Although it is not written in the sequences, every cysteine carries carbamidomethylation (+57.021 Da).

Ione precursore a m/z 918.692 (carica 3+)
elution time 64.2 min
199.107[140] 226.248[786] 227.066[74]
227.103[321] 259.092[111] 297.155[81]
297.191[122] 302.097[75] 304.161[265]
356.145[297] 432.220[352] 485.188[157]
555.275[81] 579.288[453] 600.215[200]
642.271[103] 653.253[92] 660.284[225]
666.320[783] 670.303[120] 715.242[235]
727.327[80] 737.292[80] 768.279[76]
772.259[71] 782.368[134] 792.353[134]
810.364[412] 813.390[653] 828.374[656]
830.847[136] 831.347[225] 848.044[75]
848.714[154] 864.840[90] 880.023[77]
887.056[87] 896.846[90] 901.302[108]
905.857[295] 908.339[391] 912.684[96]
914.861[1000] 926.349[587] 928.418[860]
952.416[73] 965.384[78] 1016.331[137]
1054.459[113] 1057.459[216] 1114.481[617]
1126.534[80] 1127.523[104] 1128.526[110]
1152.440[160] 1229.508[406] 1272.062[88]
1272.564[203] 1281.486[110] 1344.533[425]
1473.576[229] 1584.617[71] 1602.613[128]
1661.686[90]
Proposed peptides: {"S[Phospho]VKEEDGTPEEEDDGEDFSFQER": 0.99}
PTMs: phosphorylation on S1 | Molecular formula: C110H161N28O53P | Monoisotopic mass: 2753.0501 Da | Bonds covered: 16 of 22 | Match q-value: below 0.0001 | Observed mass: 2753.054 Da
Explained peaks: y15++ (914.861); y7 (928.418); y5 (666.320); b8-H3PO4 (828.374); y6 (813.390); y9 (1114.481); b8 (926.349); y4 (579.288); y11 (1344.533); y10 (1229.508); b8-H2O (908.339); y3 (432.220); internal PE (227.103); internal PEE (356.145); y15-H2O++ (905.857); y2 (304.161); internal PEEEDD (715.242); y12 (1473.576); y8 (1057.459); internal PEEED (600.215); b10 (1152.440); internal PEEE (485.188); internal TP (199.107); y13 (1602.613); b3-H3PO4 (297.191); b6-H3PO4 (670.303); b10-H3PO4 (1054.459); internal EE (259.092); b11 (1281.486); p-H2O+++ (912.684); b5 (653.253); b16-H3PO4++ (864.840); b5-H3PO4 (555.275); b7-H3PO4 (727.327); y12++ (737.292); y16++ (965.384); b6 (768.279); internal EDG (302.097); y13-H2O (1584.617)

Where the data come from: Taxonomy: Arabidopsis thaliana. Phosphopeptides enriched by HAMMOC (hydroxy acid-modified metal oxide chromatography); label-free quantification by data-dependent acquisition on a Q Exactive. Conditions of this sample: strain: Col-0; genotype: wild type; material: root; treatment: abscisic acid (ABA); dose: 50 µM; time: 0 min; extract: phosphopeptide enrichment (HAMMOC). The enzyme used for digestion was trypsin. The measurements used Q Exactive as the mass spectrometer and HCD for fragmentation.